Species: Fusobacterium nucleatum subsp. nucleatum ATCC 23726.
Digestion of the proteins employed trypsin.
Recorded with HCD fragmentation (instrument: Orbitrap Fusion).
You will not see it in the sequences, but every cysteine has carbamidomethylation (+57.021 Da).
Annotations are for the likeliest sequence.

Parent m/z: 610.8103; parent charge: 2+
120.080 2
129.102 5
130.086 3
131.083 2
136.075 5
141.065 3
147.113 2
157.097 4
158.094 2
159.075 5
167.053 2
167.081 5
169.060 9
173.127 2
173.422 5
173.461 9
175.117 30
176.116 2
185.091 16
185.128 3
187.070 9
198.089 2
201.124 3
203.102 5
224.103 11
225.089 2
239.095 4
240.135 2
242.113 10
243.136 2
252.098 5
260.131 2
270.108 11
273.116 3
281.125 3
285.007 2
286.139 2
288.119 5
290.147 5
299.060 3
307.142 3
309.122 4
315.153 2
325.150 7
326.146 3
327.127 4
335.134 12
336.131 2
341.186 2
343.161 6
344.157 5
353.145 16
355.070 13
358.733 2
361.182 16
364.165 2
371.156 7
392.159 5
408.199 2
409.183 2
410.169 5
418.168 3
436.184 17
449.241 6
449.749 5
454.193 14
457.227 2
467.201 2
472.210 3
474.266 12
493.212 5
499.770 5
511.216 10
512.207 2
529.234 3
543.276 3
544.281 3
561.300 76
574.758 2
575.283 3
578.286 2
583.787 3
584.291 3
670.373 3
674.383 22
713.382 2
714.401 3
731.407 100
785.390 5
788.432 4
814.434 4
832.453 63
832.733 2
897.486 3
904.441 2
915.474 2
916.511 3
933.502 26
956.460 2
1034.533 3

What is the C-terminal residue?
Arginine, symbol R.

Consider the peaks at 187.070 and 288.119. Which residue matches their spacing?
Subtraction gives 101.049, which matches the residue mass of threonine (T) (101.048).

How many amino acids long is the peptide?
12 residues long.

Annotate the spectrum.
175.117 (y1); 290.147 (y2); 361.182 (y3); 474.266 (y4); 561.300 (y5); 674.383 (y6); 731.407 (y7); 832.453 (y8); 933.502 (y9); 1034.533 (y10); 187.070 (b2); 288.119 (b3); 158.094 (y1-17); 273.116 (y2-17); 344.157 (y3-17); 544.281 (y5-17); 814.434 (y8-18); 169.060 (b2-18); 270.108 (b3-18); 371.156 (b4-18); 472.210 (b5-18); 529.234 (b6-18); 159.075 (a2); 173.127 (int IS-28); 185.091 (int TT-18); 185.128 (int IA); 201.124 (int IS); 203.102 (int TT)

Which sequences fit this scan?
EGTTTGISIADR (99%)

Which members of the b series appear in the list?
b2 and b3.